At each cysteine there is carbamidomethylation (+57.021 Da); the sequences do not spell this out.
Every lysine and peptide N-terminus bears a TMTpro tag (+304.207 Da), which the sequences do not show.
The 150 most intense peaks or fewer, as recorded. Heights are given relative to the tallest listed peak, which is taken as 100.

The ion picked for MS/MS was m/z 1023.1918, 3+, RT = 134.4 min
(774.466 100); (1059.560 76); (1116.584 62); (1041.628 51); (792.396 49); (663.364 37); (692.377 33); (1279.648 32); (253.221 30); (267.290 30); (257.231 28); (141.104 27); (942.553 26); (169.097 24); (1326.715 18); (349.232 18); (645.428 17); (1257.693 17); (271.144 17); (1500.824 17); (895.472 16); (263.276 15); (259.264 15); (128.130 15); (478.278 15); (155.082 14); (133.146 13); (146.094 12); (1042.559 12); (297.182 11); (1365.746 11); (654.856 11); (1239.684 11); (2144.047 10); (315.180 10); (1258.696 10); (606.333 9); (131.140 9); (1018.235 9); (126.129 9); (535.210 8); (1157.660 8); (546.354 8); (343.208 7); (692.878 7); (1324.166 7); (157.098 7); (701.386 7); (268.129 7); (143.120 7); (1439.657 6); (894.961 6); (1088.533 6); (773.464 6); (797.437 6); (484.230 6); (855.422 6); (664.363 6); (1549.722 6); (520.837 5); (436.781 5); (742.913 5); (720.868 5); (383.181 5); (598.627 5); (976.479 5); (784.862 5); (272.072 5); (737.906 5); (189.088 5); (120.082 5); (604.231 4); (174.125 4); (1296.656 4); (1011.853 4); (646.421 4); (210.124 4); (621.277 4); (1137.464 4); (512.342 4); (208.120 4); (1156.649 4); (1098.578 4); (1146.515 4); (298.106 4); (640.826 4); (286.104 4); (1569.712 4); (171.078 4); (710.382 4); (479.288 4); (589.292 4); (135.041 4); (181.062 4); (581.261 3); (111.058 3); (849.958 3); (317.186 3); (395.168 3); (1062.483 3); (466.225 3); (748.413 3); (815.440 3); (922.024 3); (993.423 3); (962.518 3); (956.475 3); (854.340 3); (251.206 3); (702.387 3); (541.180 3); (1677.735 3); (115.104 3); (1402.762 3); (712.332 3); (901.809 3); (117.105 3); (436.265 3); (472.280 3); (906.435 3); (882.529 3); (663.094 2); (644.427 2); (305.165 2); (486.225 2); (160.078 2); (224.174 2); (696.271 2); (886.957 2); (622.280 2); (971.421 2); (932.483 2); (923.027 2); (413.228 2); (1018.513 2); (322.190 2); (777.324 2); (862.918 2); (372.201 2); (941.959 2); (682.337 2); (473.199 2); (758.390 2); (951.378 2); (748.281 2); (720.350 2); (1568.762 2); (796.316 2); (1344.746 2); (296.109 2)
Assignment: LQVEPAVDTSGVQCYGPGIEGQGVFR
Assignment confidence: secure
Modifications: only the fixed ones
Molecular formula: C128[13C]7H212N34[15N]2O43S
Precursor mass error: +4.2 ppm
Matched intensity: 53%
Measured neutral mass: 3066.554 Da
Order taken from the database: L1-Q2, P5-A6, G11-V12, G18-I19, G23-V24, F25-R26
Identified fragments: 774.466 is b4, 1059.560 is y10, 1116.584 is y11, 1041.628 is b7, 792.396 is y7, 663.364 is y6, 1279.648 is y12, 141.104 is int(PA-CO), 942.553 is b6, 169.097 is int(PA), 1326.715 is b10-H2O, 645.428 is b3, 1257.693 is b9, 1500.824 is b12, 128.130 is reporter, 478.278 is y4, 155.082 is int(GP), 133.146 is reporter, 1239.684 is b9-H2O, 1258.696 is b9 isotope, 606.333 is y5, 131.140 is reporter, 126.129 is reporter, 546.354 is b2, 157.098 is int(GV), 1439.657 is y13, 664.363 is y6 isotope, 1549.722 is y14-H2O, 189.088 is int(TS), 120.082 is immonium F, 1156.649 is b8, 1098.578 is y11-H2O, 171.078 is int(TS-H2O), 962.518 is y9, 305.165 is y2-NH3, 322.190 is y2, 720.350 is y13++, 1344.746 is b10

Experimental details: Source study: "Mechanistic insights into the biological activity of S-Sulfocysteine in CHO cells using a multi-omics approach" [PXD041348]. Biological source: Cricetulus griseus. Sample conditions: run type: fraction series; strain: CHO-K1 GS; material: cells; extract: tryptic peptides, high pH reversed-phase fraction; fraction: fraction 2. For digestion, trypsin was used. Spectrometer: timsTOF Pro.